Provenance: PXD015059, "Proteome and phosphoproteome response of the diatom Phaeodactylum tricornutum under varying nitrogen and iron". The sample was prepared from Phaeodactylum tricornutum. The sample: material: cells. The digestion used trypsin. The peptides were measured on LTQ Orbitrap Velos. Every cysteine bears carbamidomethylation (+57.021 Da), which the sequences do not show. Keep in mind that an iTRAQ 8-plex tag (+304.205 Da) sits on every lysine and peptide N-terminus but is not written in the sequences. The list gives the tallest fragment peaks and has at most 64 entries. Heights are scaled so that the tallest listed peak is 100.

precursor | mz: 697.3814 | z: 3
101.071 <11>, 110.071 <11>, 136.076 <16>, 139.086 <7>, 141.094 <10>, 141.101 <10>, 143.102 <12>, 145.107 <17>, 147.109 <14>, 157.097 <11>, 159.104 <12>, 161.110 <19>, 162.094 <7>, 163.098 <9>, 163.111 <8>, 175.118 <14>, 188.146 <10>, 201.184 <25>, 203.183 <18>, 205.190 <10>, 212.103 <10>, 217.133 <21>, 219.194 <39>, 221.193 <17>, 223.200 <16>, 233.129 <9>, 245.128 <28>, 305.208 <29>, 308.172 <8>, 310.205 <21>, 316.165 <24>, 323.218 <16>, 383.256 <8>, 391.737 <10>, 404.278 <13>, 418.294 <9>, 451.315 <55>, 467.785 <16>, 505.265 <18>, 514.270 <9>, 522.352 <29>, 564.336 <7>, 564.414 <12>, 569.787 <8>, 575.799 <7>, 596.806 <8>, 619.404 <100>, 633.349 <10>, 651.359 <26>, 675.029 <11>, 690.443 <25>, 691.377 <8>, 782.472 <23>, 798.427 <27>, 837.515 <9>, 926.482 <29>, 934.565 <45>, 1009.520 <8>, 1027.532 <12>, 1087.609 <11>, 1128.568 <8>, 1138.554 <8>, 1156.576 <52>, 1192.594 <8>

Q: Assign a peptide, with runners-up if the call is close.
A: GTTSFQTEPFAPAK - 99%

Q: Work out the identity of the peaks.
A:
| m/z | ion |
|---|---|
| 451.32 | y1 |
| 522.35 | y2 |
| 619.40 | y3 |
| 310.21 | y3++ |
| 690.44 | y4 |
| 837.52 | y5 |
| 934.57 | y6 |
| 467.79 | y6++ |
| 564.34 | b3 |
| 651.36 | b4 |
| 798.43 | b5 |
| 926.48 | b6 |
| 1027.53 | b7 |
| 1156.58 | b8 |
| 633.35 | b4-H2O |
| 1009.52 | b7-H2O |
| 1138.55 | b8-H2O |
| 691.38 | precursor-H2O+++ |
| 217.13 | internal-PF-CO |
| 245.13 | internal-PF |
| 316.17 | internal-PFA |
| 101.07 | Imm-Q |

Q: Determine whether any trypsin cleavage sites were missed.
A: Count: 0.

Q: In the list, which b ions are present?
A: b3, b4, b5, b6, b7 and b8.

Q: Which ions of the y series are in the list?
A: y1, y2, y3, y4, y5 and y6.